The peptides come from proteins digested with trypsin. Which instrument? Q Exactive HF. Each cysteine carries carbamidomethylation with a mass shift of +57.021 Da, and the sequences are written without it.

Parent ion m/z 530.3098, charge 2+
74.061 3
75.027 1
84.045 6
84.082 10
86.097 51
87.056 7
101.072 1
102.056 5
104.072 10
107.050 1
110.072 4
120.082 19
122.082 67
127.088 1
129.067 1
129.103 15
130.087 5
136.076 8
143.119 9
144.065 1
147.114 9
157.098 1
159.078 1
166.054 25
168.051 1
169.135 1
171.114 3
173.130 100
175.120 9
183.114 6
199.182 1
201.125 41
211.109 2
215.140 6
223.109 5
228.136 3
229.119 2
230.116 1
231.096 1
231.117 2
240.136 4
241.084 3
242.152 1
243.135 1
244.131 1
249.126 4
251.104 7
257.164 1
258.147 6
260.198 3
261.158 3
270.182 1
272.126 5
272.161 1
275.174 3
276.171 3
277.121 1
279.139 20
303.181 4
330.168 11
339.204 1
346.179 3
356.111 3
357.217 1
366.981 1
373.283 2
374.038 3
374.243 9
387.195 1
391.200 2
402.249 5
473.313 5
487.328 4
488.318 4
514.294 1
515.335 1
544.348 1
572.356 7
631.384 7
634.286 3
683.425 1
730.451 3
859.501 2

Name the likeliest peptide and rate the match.
SLEVSAVVQK (prob. 99%)

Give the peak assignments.
E-H2O immonium	84.045
K-NH3 immonium	84.082
L/I immonium	86.097
Q immonium	101.072
E immonium	102.056
y1-H2O	129.103
y1-NH3	130.087
internal AV-CO	143.119
y1	147.114
internal SA	159.078
internal AV	171.114
a2	173.130
b2-H2O	183.114
b2	201.125
internal EV-H2O	211.109
internal LE-CO	215.140
internal VQ	228.136
internal EV	229.119
internal LE	243.135
y2-H2O	257.164
y2-NH3	258.147
internal AVV	270.182
y2	275.174
b3	330.168
y3-NH3	357.217
y3	374.243
y4	473.313
y5	544.348
y6	631.384
y7	730.451
y8	859.501

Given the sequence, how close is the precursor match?
Against the calculated m/z of 530.3059, the error is +7.4 ppm.

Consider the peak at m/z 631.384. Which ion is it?
m/z 631.384: y6, the last 6 residues (SAVVQK), charge 1+.